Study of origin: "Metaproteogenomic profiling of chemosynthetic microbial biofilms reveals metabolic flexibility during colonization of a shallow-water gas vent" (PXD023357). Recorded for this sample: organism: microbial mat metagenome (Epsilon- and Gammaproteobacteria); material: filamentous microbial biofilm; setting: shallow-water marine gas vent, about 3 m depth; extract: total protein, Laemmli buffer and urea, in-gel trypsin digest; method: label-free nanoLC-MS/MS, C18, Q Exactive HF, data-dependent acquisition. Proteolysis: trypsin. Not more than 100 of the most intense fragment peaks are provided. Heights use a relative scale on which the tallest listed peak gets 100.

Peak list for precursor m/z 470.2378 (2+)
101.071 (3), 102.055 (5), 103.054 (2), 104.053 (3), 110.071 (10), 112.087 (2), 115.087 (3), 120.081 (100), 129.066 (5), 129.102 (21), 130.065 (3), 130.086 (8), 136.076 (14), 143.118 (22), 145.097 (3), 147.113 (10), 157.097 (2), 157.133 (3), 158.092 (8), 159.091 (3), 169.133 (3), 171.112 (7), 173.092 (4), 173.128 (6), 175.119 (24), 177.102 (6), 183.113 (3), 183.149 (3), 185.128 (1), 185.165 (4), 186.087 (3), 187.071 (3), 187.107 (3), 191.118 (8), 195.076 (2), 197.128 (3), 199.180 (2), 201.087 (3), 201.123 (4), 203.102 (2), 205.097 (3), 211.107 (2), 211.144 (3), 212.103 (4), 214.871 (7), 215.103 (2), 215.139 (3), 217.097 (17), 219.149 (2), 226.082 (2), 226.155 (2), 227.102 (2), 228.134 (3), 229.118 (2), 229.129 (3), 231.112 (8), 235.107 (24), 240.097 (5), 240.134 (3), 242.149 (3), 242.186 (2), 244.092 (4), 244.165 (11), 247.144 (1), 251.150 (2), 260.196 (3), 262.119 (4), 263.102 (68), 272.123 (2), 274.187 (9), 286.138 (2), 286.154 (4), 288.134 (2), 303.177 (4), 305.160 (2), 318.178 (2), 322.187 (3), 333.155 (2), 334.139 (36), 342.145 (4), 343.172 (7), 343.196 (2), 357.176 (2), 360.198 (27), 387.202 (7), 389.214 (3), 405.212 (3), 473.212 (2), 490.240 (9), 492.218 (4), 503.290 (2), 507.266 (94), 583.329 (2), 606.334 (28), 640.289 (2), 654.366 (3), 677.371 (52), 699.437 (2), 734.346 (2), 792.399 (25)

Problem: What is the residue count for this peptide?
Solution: The peptide has 9 residues.

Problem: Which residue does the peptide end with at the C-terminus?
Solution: Arginine, written R.

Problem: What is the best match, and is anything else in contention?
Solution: FDAVFGGAR (0.99)

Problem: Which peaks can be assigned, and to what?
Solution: 120.081 is imm F; 507.266 is y5+; 263.102 is b2+; 677.371 is y7+; 334.139 is b3+; 606.334 is y6+; 360.198 is y4+; 792.399 is y8+; 175.119 is y1+; 235.107 is a2+; 143.118 is internal AV-CO; 490.240 is y5-NH3+; 158.092 is y1-NH3+; 343.172 is y4-NH3+; 171.112 is internal AV; 177.102 is internal FG-CO; 129.066 is internal GA; 262.119 is internal FGG; 303.177 is y3+; 286.154 is y3-NH3+; 101.071 is internal GA-CO; 229.129 is y2-NH3+; 187.071 is internal DA; 186.087 is internal GGA; 205.097 is internal FG; 219.149 is internal VF-CO; 286.138 is internal DAV; 333.155 is internal FGGA; 112.087 is imm R-NH3; 318.178 is internal AVF; 247.144 is internal VF

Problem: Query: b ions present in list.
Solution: b2 and b3.